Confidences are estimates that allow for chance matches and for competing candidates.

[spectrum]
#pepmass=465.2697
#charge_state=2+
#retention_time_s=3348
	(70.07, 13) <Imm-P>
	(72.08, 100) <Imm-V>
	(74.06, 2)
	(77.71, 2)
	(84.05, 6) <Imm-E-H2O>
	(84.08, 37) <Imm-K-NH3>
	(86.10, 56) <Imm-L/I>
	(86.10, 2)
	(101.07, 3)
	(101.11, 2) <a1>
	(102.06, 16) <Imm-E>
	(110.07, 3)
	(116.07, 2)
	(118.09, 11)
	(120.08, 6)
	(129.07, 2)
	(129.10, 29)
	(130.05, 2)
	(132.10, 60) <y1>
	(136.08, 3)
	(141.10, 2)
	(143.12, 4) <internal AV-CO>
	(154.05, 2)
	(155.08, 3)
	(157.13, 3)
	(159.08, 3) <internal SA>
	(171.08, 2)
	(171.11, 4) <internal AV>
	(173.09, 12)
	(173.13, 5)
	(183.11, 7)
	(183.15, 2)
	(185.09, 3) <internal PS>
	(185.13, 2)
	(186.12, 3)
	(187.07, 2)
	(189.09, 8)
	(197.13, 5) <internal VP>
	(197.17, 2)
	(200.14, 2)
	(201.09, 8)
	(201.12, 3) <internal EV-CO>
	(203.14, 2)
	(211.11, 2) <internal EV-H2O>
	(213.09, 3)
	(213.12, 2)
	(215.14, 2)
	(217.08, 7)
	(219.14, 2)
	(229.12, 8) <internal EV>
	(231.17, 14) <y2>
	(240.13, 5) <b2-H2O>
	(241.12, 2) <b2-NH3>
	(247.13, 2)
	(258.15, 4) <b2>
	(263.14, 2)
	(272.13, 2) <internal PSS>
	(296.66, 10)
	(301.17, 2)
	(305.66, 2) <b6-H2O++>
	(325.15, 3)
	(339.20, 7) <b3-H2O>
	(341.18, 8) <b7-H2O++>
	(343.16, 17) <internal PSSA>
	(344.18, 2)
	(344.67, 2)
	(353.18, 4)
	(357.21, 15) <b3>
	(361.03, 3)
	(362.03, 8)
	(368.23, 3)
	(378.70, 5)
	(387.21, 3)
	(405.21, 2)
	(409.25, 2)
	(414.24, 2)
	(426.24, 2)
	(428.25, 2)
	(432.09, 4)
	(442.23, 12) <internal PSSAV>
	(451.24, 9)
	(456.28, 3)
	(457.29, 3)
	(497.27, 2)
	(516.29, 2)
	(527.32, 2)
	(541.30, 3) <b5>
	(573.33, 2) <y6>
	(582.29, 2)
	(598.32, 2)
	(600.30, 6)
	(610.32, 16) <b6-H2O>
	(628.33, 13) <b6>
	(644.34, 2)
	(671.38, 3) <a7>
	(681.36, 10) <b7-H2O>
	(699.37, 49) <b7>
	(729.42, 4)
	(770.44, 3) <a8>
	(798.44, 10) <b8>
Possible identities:
1) KEVPSSAVL - firm, 99%
PTMs: none | Formula: C41H72N10O14 | Theoretical neutral mass: 928.5229 Da | Explained intensity: 68% | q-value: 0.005 | From protein: Zinc finger protein 410 (ZNF410, Q86VK4) | Protein's organism: Homo sapiens | Neutral mass: 928.525 Da | Residues whose order the peaks leave open: K1-E2, P4-S5

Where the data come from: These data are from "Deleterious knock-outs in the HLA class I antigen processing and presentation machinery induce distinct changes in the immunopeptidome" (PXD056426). The sample analysed here came from Homo sapiens. Sample details: strain: HAP1; material: cultured cells; extract: HLA class I immunopeptides (W6/32 immunoprecipitation). No protease step here; the peptides were measured undigested. Acquisition details: instrument Q Exactive HF, fragmentation HCD.